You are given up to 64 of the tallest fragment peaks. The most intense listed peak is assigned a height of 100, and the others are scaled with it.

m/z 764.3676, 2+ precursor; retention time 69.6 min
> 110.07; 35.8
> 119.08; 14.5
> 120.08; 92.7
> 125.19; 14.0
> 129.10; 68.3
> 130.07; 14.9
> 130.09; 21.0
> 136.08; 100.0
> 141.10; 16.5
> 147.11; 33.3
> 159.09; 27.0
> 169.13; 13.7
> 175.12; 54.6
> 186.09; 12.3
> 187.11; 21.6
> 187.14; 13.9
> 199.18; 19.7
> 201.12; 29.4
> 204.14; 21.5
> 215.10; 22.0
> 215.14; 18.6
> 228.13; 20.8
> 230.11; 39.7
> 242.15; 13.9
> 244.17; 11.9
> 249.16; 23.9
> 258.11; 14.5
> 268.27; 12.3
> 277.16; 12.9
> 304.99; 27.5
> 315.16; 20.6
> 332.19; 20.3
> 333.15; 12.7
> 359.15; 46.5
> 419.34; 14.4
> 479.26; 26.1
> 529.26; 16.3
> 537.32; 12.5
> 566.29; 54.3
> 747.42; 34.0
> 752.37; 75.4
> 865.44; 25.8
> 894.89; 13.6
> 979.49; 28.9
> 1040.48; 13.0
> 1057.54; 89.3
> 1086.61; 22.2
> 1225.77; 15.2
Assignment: VDNGYNIWSFQGK
Chance of being right: 0.99
Chemical formula: C70H98N18O21 | Monoisotopic mass: 1526.7154 Da | Error: +3.4 ppm | Explained intensity: 49% | Bonds covered: 9 of 12 | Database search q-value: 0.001 | Measured neutral mass: 1526.721 Da | Stretches of unproven order: V1-D2, N3-Y5
Interpreted peaks: F immonium at 120.08; y1-H2O+ at 129.10; y1-NH3+ at 130.09; Y immonium at 136.08; y1+ at 147.11; W immonium at 159.09; a2+ at 187.11; y2+ at 204.14; b2+ at 215.10; int NI at 228.13; y3-NH3+ at 315.16; y3+ at 332.19; y4+ at 479.26; y5+ at 566.29; y6+ at 752.37; y7+ at 865.44; y8+ at 979.49

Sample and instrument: Digestion was done with trypsin. The measurements used Q Exactive HF-X as the mass spectrometer and HCD for fragmentation.